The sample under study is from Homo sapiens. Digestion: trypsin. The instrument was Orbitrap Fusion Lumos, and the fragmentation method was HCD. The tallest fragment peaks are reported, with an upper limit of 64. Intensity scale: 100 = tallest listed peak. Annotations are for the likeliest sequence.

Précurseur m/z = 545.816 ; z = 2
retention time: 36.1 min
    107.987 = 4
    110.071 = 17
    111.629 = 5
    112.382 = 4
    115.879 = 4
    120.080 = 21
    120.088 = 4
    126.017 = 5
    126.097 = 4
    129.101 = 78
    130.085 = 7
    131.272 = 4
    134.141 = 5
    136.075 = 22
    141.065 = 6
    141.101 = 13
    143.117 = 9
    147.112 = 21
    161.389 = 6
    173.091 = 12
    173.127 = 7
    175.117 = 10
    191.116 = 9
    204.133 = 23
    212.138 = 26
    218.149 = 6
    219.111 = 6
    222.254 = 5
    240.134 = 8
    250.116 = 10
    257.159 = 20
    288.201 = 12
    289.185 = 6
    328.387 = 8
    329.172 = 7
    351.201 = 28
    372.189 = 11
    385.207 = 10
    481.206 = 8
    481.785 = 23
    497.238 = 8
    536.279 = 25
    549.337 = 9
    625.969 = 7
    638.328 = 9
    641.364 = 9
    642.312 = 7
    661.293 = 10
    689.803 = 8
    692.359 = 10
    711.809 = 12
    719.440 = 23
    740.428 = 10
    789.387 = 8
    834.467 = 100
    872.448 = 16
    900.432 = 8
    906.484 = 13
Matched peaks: y1 at 147.11; y2 at 204.13; y3 at 351.20; y5 at 549.34; y7 at 719.44; y8 at 834.47; y9²⁺ at 481.79; b2 at 257.16; b3 at 372.19; b6 at 641.36; b7 at 740.43; y1-H2O at 129.10; y1-NH3 at 130.09; b2-NH3 at 240.13; internal-DGLV at 385.21; imm(F) at 120.08
Possible sequences:
1) [Carbamidomethyl]-AKDGLVVFGK [more likely than not]